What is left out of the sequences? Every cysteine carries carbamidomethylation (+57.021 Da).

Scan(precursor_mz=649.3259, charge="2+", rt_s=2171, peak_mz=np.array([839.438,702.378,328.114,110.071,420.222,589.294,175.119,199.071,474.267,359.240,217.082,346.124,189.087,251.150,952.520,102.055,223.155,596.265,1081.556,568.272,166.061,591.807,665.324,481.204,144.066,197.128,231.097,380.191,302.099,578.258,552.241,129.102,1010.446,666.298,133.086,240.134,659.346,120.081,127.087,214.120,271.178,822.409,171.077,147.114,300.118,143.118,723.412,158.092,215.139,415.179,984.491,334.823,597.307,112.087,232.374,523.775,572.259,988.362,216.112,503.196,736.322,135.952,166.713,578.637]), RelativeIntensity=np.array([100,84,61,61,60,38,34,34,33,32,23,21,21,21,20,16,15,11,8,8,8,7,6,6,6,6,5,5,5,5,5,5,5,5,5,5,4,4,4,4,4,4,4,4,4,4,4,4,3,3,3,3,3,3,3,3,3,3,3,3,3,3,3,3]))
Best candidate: DTQ(+0.98)LHLDDALR
Confidence: 0.50
Close rivals: DTQ(+0.98)IHLDDALR, probability 0.25; DTQ(+0.98)LHLDDAIR, probability 0.25
Mass alone cannot separate the I and L versions.
Peak assignments for the first candidate:
m/z 110.071: immonium H
m/z 112.087: immonium R-NH3
m/z 158.092: y1-NH3
m/z 175.119: y1
m/z 189.087: a2
m/z 199.071: b2-H2O
m/z 217.082: b2
m/z 223.155: int. LH-CO
m/z 231.097: int. TQ(+0.98)
m/z 251.150: int. LH
m/z 271.178: y2-NH3
m/z 302.099: int. DDA
m/z 328.114: b3-H2O
m/z 346.124: b3
m/z 359.240: y3
m/z 380.191: int. Q(+0.98)LH
m/z 415.179: int. LDDA
m/z 420.222: y7^2+
m/z 474.267: y4
m/z 481.204: int. HLDD
m/z 568.272: a5
m/z 578.258: b5-H2O
m/z 589.294: y5
m/z 591.807: y10^2+
m/z 596.265: b5
m/z 702.378: y6
m/z 822.409: y7-NH3
m/z 839.438: y7
m/z 952.520: y8
m/z 1010.446: b9
m/z 1081.556: y9

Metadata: Taxonomy: Homo sapiens. Proteolysis was carried out with trypsin. The data were collected using HCD fragmentation.